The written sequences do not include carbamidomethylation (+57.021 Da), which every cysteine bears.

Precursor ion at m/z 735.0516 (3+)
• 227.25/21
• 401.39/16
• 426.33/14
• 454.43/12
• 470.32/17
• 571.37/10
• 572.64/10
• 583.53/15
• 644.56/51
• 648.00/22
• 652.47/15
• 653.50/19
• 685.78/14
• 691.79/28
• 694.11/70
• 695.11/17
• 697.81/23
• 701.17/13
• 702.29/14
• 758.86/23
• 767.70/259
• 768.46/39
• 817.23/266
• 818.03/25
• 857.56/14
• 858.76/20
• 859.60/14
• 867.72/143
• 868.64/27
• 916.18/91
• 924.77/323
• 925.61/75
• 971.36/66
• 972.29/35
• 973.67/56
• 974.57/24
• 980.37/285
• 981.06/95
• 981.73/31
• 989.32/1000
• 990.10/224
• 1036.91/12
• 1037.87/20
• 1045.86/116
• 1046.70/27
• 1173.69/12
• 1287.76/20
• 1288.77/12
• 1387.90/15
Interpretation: LLENTVFVNSINEFEHAVK (0.99)
PTMs: none
Precursor error: +0.4 ppm
Cleavages seen: 7 of 18
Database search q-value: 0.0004
Protein: Proline--tRNA ligase (proS, Q600Q7)
Organism: Mesomycoplasma hyopneumoniae
Residues whose order the peaks leave open: T5-V6, N9-K19
Fragment assignments:
644.56: y11++
694.11: y12++
767.70: y13++
817.23: b7+
818.03: b7+ isotope
867.72: y15++
916.18: b8+
924.77: y16++
980.37: y17-NH3++ or y17-H2O++
989.32: y17++
1045.86: y18++

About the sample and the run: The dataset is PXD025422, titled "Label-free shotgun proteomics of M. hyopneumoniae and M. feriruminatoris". The study's record names Mesomycoplasma hyopneumoniae 232 and Mycoplasma feriruminatoris. Sample details: strain: 232; material: cells; medium: Hayflick medium without glucose with 0.5% sodium pyruvate; time: 48 h growth. The enzyme used for digestion was trypsin. Fragmentation was carried out by CID, with LTQ Orbitrap Velos as the instrument. Fragment masses are of low resolution, good to about 0.5 m/z.